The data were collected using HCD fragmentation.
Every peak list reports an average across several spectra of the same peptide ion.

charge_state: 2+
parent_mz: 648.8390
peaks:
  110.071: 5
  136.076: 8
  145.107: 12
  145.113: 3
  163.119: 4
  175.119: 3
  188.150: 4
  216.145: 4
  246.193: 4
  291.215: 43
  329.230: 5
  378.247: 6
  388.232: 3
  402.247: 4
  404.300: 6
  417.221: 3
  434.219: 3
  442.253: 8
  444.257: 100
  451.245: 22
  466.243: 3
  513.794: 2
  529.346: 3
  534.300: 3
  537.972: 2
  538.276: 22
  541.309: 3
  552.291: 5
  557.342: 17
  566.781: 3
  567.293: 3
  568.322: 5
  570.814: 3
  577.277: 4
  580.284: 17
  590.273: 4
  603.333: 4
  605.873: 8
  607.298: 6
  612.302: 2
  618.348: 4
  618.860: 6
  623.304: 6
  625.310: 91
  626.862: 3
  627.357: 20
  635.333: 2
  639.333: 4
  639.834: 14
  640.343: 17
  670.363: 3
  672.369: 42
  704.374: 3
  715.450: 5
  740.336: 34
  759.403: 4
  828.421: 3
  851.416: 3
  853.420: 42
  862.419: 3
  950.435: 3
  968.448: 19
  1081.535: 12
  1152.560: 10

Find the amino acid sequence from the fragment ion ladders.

Neutral precursor mass: 1295.663 Da, from m/z 648.8390 at charge 2+.

y ions, from the C-terminus, starting at water plus a proton (19.018):
y1 291.215: +272.197 = K(+144.10)
y? 451.245: +160.030 = tentatively C + G, order unknown
y? 538.276: +87.031 = S
y? 625.310: +87.034 = S
y? 740.336: +115.026 = D
y? 853.420: +113.084 = L/I
y? 968.448: +115.028 = D
y? 1081.535: +113.087 = L/I
From the last y ion to the intact peptide (MH+): 215.14 = A with the terminal +144.10

Reading from the N-terminal end, the b series starts at a proton (1.007):
b1 216.145: +215.138 = A with the terminal +144.10
b2 329.230: +113.085 = L/I
b3 444.257: +115.027 = D
b4 557.342: +113.085 = L/I
b5 672.369: +115.027 = D
b6 759.403: +87.034 = S
Difference between MH+ less water and the last b ion: 519.26 = a stretch that the mass alone does not identify

Together the steps give [+144.1021]-ALDLDSS[gap 160.030]K[+144.1021], with each open stretch written as its mass. Any L could be I.

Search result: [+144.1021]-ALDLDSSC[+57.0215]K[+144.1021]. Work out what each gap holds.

Gap 160.030 -> C[+57.0215] (160.031)
The peptide's calculated mass is 1295.663 Da.

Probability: 0.99
Marked peaks:
cleaved tag	145.11
a1	188.15
b1	216.15
y1	291.22
b2	329.23
y2-NH3	434.22
b3	444.26
y2	451.25
a4	529.35
y3	538.28
b4	557.34
y4-H2O	607.30
y4	625.31
prec-H2O++	639.83
prec-H2O++ iso1	640.34
b5	672.37
y5	740.34
b6	759.40
b7-H2O	828.42
y6	853.42
y7-H2O	950.44
y7	968.45
y8	1081.54